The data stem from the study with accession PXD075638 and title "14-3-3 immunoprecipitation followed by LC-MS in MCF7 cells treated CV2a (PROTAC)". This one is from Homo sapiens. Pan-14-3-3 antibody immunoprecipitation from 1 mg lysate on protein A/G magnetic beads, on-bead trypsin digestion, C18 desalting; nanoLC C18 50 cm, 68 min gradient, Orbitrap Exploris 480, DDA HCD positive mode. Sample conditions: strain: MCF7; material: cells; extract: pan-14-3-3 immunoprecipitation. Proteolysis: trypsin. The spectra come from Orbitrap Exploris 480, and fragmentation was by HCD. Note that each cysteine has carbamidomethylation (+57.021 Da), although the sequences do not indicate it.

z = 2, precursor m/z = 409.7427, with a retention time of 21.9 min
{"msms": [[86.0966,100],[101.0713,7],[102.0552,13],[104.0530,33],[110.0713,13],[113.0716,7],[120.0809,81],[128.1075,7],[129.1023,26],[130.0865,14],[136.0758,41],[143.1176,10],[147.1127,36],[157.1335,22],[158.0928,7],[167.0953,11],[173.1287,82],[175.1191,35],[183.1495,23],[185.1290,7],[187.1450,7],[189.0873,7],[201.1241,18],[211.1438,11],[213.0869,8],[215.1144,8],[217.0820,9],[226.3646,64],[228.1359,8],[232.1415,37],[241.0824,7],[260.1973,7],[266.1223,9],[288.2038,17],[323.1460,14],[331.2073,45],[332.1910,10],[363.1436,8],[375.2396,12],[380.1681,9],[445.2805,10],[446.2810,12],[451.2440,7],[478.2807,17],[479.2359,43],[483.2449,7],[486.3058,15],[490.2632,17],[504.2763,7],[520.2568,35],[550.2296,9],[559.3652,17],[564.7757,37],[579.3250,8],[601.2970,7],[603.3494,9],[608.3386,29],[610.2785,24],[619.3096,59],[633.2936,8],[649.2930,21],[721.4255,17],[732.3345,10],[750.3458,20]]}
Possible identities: none found